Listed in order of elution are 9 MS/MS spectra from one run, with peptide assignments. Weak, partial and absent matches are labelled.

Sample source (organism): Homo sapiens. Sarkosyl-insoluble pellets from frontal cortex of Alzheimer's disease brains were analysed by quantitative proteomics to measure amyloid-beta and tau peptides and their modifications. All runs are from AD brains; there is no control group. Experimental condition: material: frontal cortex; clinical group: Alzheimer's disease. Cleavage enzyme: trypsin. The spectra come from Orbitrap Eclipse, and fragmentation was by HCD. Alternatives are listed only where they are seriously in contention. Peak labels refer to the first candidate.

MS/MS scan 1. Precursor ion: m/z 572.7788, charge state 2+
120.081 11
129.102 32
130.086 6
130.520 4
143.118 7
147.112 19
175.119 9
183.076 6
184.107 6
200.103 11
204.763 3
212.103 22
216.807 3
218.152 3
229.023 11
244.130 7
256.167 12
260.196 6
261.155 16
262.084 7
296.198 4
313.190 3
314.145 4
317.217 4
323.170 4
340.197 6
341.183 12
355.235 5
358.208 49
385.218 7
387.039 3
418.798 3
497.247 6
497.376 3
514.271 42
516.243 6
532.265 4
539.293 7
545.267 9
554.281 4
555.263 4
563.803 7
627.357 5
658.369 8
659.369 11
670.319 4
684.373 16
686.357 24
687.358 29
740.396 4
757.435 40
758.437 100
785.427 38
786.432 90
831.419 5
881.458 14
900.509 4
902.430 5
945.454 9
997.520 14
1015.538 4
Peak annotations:
mz,ion
514.271,y4+
684.373,y6+
881.458,y8-CH4SO+
200.103,b2+
945.454,y8+
175.119,y1+
183.076,b2-NH3+
497.247,y4-NH3+
627.357,y5+
831.419,y7+
314.145,b3+
Best hit: AQNM(ox)GLPQNR - good
Mods: oxidation on M4; Monoisotopic mass: 1143.5455 Da; Precursor mass error: -2.1 ppm; Cleavages seen: 6 of 9; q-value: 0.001; Specificity: one end was not made by the enzyme

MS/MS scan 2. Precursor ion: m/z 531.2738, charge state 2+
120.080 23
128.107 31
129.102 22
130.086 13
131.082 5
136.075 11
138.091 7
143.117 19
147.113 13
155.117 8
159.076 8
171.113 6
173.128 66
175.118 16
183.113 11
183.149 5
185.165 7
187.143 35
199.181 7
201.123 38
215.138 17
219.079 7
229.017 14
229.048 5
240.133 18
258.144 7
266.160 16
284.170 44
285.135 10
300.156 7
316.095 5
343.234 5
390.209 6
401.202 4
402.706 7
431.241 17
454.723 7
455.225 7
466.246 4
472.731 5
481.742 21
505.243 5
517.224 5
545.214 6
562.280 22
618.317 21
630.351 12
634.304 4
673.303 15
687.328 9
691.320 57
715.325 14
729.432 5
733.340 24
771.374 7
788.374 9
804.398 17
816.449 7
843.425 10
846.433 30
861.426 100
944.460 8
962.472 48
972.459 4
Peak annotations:
mz,ion
861.426,y7+
173.128,a2+
691.320,y5+
962.472,y8+
284.170,y2+
201.123,b2+
120.080,immonium F
129.102,y1-H2O+
562.280,y4+
481.742,y8++
143.117,internal GI-CO
240.133,b3-H2O+
431.241,y3+
804.398,y6+
266.160,y2-H2O+
673.303,y5-H2O+
147.113,y1+
130.086,y1-NH3+
183.113,b2-H2O+
285.135,internal FH
843.425,y7-H2O+
159.076,internal TG
944.460,y8-H2O+
402.706,y6++
258.144,b3+
300.156,internal GIE
545.214,internal EMFH
171.113,internal GI
472.731,y8-H2O++
131.082,internal TG-CO
401.202,internal TGIE
Best hit: VTGIEMFHK - firm
Mods: none; Monoisotopic mass: 1060.5376 Da; Precursor mass error: -4.2 ppm; Cleavages seen: 8 of 8; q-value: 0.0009; Specificity: one end was not made by the enzyme

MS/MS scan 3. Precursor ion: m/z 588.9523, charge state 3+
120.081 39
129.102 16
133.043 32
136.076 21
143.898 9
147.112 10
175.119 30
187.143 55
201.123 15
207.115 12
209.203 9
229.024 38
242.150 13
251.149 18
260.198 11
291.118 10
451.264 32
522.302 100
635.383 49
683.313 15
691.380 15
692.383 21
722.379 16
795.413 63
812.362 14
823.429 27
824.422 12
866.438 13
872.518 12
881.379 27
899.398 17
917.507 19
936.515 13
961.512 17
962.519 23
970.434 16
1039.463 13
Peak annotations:
mz,ion
522.302,y4+
795.413,y6+
635.383,y5+
451.264,y3+
133.043,immonium C(cam)
175.119,y1+
881.379,b8-H2O+
136.076,immonium Y
251.149,b2+
899.398,b8+
970.434,b9+
683.313,b6+
812.362,b7+
Best hit: IHLM(ox)GDESAC(cam)IAYIR - firm
Mods: oxidation on M4 and carbamidomethylation on C10; Monoisotopic mass: 1763.8335 Da; Precursor mass error: +0.9 ppm; Cleavages seen: 9 of 14; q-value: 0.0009; Specificity: one end was not made by the enzyme

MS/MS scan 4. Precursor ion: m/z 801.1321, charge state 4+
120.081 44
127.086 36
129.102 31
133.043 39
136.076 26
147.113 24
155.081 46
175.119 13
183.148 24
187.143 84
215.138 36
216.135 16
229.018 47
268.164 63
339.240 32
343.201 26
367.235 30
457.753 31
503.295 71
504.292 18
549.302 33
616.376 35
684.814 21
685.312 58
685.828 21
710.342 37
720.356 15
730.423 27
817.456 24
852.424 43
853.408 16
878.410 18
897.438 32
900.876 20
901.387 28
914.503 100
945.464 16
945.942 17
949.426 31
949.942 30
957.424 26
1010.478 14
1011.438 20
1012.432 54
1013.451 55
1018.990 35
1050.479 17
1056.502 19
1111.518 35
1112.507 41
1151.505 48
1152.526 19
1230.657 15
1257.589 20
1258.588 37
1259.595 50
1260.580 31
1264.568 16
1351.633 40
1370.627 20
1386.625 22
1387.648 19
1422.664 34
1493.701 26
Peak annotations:
mz,ion
914.503,y9+
503.295,y5+
120.081,immonium F
133.043,immonium C(cam)
616.376,y6+
457.753,y9++
901.387,b7+
730.423,y7+
957.424,b15++
136.076,immonium Y
1493.701,y25++
817.456,y8+
900.876,b14++
216.135,b2+
175.119,y1+
Best hit: SKDYEFMW(diox)NPHLGYILTC(cam)PSNLGTGLR - speculative

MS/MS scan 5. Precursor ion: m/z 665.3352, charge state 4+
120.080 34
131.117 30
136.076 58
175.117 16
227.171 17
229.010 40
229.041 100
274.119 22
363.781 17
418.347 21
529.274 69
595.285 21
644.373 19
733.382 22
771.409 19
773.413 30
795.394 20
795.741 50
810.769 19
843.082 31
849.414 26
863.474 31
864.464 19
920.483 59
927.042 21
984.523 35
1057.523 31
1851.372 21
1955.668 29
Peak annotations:
mz,ion
529.274,y8++
920.483,y7+
984.523,y16++
120.080,immonium F
1057.523,y8+
773.413,y6+
274.119,b2+
733.382,y18+++
795.394,y20+++
644.373,y5+
175.117,y1+
Best hit: LC(cam)GETEDKLAQELIHFELQVER as its M+1 isotope - good
Mods: carbamidomethylation on C2; Monoisotopic mass: 2656.3167 Da; Cleavages seen: 8 of 21; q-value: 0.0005

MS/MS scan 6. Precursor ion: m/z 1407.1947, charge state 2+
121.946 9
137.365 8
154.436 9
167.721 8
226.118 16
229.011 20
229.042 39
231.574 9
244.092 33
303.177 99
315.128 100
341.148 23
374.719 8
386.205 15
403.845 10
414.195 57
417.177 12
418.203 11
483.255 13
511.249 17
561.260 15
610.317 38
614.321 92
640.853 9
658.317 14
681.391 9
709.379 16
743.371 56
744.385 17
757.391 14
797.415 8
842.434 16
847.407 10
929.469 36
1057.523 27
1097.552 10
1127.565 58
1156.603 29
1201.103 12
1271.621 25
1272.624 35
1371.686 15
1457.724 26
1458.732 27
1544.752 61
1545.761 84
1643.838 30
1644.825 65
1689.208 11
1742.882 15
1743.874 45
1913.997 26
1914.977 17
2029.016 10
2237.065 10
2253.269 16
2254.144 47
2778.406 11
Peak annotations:
mz,ion
315.128,b3+
303.177,y2+
614.321,y5+
1545.761,y14+ iso1
1544.752,y14+
414.195,b4+
743.371,y6+
610.317,internal PQN(deam)GLV
929.469,y8+
1272.624,y11+ iso1
244.092,b2+
1643.838,y15+
1156.603,y10+
1458.732,y13+ iso1
1057.523,y9+
1457.724,y13+
1271.621,y11+
511.249,internal PQN(deam)GL
226.118,internal PQ
842.434,y7+
561.260,b5+
1742.882,y16+
386.205,a4+
658.317,b6+
418.203,y3+
Best hit: DQAVFPQN(deam)GLVVSSVDVQSVEPVDQR - good
Mods: deamidation on N8; Monoisotopic mass: 2812.3879 Da; Precursor mass error: -4.6 ppm; Cleavages seen: 18 of 25

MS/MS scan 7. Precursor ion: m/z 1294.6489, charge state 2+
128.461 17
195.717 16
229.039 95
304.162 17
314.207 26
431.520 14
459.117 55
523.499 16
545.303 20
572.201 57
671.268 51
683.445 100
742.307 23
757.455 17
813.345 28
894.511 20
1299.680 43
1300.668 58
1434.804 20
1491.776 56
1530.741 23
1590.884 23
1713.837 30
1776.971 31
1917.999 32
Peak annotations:
mz,ion
572.201,b5+
1491.776,y15+
459.117,b4+
671.268,b6+
1917.999,y21+
813.345,b8+
742.307,b7+
894.511,y8+
545.303,y5+
757.455,y7+
304.162,y2+
Best hit: C(pyrocam)GEELVAAGGAVGPGADTVHLVGLAER - speculative

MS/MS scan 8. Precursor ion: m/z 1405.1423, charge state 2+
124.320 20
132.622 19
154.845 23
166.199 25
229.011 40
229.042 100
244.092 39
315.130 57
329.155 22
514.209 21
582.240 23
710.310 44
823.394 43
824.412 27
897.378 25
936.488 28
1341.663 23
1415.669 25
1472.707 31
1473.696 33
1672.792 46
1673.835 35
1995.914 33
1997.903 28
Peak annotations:
mz,ion
315.130,b3+
1672.792,y14+
710.310,y5+
823.394,y6+
244.092,b2+
1995.914,y16+
1472.707,y12+
936.488,y7+
1415.669,y11+
582.240,y4+
Best hit: DQAVEAQAC(cam)YSLGNTYTLLQDYER as its M+1 isotope - good
Mods: carbamidomethylation on C9; Monoisotopic mass: 2807.2708 Da; Cleavages seen: 10 of 23; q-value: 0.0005

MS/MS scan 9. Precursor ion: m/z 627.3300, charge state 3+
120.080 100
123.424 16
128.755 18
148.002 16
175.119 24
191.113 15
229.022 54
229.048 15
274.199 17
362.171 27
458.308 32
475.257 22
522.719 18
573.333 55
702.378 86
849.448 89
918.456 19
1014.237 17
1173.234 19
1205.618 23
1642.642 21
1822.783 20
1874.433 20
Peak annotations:
mz,ion
120.080,immonium F
849.448,y7+
702.378,y6+
573.333,y5+
458.308,y4+
362.171,b3+
175.119,y1+
1205.618,y11+
475.257,b4+
918.456,b9+
Best hit: VFDLVTGGELFEDIVAR - firm
Mods: none; Monoisotopic mass: 1878.9727 Da; Precursor mass error: -2.4 ppm; Cleavages seen: 9 of 16; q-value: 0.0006; Specificity: one end was not made by the enzyme